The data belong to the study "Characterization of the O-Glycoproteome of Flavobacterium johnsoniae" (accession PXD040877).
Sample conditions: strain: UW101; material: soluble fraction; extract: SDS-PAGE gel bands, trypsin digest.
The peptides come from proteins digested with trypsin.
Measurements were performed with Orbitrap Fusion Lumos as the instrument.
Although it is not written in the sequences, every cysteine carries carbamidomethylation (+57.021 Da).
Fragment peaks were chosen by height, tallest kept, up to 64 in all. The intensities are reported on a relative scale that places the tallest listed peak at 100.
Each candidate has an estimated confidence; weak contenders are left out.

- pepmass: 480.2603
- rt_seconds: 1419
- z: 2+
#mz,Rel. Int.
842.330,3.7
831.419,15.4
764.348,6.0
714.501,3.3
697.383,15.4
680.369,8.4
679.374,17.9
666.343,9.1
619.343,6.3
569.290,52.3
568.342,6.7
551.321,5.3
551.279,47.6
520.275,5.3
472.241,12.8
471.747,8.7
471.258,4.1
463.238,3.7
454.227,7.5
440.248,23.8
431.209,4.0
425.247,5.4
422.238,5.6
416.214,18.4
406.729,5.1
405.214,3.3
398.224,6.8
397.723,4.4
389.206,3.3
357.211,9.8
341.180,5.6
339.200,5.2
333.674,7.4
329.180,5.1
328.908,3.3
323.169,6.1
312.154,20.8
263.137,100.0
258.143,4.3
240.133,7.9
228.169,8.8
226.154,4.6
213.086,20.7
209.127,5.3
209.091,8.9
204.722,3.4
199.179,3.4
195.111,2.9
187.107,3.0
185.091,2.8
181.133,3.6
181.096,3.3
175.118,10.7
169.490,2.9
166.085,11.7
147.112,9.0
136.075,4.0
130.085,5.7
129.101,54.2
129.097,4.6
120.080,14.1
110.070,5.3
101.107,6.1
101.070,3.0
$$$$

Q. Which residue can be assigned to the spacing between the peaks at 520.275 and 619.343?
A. The interval measures 99.068 and matches valine (V), residue mass 99.068.

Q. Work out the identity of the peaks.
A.
166.085,y1
263.137,y2
520.275,y4
619.343,y5
831.419,y7
416.214,y7^2+
226.154,b2
341.180,b3
440.248,b4
568.342,b5
697.383,b6
397.723,b7^2+
209.127,b2-17
323.169,b3-18
422.238,b4-18
551.321,b5-17
679.374,b6-18
389.206,b7-17^2+
101.107,a1
471.258,parent-18^2+
471.747,parent-17^2+
185.091,int PD-28
213.086,int PD
228.169,int VK
240.133,int KE-18
258.143,int KE
312.154,int PDV
339.200,int VKE-18
357.211,int VKE
472.241,int DVKE
569.290,int PDVKE
666.343,int PDVKEP
120.080,immonium F

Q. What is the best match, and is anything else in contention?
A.
#1 KPDVKEPF (0.99)

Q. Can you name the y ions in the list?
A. y1, y2, y4, y5 and y7.

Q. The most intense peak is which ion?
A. Ion y2 is the peak at m/z 263.137: the last 2 residues (PF), charge 1+.